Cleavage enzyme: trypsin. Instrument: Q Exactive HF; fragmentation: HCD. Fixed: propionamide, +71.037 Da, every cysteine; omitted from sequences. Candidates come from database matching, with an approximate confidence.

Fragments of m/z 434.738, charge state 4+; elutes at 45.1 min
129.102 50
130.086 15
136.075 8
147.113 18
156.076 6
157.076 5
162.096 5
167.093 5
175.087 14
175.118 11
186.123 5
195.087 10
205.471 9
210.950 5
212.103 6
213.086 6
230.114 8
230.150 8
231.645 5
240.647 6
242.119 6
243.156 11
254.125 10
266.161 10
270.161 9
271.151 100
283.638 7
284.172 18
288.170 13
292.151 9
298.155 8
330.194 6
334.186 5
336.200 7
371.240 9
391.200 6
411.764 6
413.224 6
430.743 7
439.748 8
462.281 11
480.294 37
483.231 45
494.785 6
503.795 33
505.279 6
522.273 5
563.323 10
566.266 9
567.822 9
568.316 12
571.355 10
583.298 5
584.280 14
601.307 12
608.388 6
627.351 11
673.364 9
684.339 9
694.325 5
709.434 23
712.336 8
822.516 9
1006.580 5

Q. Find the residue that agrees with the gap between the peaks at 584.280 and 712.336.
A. Delta = 128.056; match: glutamine (Q) (residue mass 128.059).

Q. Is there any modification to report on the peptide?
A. Yes. Mods: oxidation on W7.

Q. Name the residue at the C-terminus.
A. Lysine, K.

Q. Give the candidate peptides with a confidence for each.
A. RNPDTQW[+15.9949]ITKPVHK, fairly confident, 90%

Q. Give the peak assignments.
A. 147.11 = y1 | 284.17 = y2 | 480.29 = y4 | 240.65 = y4^2+ | 608.39 = y5 | 709.43 = y6 | 822.52 = y7 | 411.76 = y7^2+ | 627.35 = y10^2+ | 271.15 = b2 | 483.23 = b4 | 242.12 = b4^2+ | 584.28 = b5 | 712.34 = b6 | 129.10 = y1-18 | 130.09 = y1-17 | 266.16 = y2-18 | 462.28 = y4-18 | 1006.58 = y8-18 | 503.80 = y8-18^2+ | 567.82 = y9-18^2+ | 568.32 = y9-17^2+ | 254.13 = b2-17 | 566.27 = b5-18 | 283.64 = b5-18^2+ | 694.33 = b6-18 | 243.16 = a2 | 684.34 = a6 | 212.10 = internal NP | 213.09 = internal PD | 230.11 = internal TQ | 230.15 = internal TK | 334.19 = internal PVH